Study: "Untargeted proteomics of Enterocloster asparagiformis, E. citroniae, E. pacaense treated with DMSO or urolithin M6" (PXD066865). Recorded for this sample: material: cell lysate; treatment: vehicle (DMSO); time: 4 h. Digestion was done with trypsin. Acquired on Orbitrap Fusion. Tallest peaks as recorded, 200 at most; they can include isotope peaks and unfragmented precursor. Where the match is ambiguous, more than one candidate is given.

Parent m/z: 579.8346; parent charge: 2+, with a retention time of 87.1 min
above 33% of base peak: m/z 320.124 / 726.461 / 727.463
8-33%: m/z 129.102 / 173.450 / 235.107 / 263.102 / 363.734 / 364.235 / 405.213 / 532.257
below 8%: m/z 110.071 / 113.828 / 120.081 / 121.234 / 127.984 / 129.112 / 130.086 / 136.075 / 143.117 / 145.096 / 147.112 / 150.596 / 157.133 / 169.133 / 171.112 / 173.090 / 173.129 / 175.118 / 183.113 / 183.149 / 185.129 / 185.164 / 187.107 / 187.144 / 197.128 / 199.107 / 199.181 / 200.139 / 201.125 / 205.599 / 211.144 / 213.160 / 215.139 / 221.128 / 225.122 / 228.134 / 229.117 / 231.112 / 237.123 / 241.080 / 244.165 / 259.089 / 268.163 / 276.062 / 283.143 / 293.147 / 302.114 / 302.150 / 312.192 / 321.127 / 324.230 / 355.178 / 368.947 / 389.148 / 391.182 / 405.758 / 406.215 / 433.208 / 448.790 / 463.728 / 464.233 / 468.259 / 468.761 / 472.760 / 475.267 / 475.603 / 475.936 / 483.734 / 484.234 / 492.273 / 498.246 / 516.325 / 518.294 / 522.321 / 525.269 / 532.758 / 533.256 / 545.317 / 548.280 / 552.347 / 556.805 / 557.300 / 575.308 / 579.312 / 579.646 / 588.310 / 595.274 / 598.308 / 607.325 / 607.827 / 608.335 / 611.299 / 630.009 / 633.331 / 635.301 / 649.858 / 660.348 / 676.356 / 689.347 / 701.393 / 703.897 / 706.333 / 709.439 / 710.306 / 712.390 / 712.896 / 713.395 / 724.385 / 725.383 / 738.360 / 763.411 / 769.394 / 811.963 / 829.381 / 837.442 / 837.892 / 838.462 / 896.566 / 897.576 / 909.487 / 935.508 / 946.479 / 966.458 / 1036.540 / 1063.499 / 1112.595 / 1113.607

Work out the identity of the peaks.
175.118 (y1), 516.325 (y4), 726.461 (y6), 363.734 (y6++), 896.566 (y8), 448.790 (y8++), 522.321 (y9++), 263.102 (b2), 320.124 (b3), 433.208 (b4), 709.439 (y6-NH3), 302.114 (b3-H2O), 235.107 (a2), 405.213 (a4), 143.117 (internal GI-CO), 171.112 (internal GI), 183.149 (internal IP-CO), 185.164 (internal IV-CO), 211.144 (internal IP), 213.160 (internal IV), 268.163 (internal GIP), 324.230 (internal IPI), 552.347 (internal PIVNK), 120.081 (imm F), 129.112 (imm R), 321.127 (b3 iso1), 364.235 (y6++ iso1), 406.215 (a4 iso1), 727.463 (y6 iso1), 897.576 (y8 iso1)

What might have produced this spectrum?
DFGIPIVNKR
Estimated confidence: near certain, 99%

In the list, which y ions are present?
y1, y4, y6, y8 and y9.

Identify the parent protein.
UPF0210 protein ABID13_004958 (ABID13_004958, A0AA41FGY4, Enterocloster citroniae), residues 66 to 75 (other genes whose proteins hold it: 2).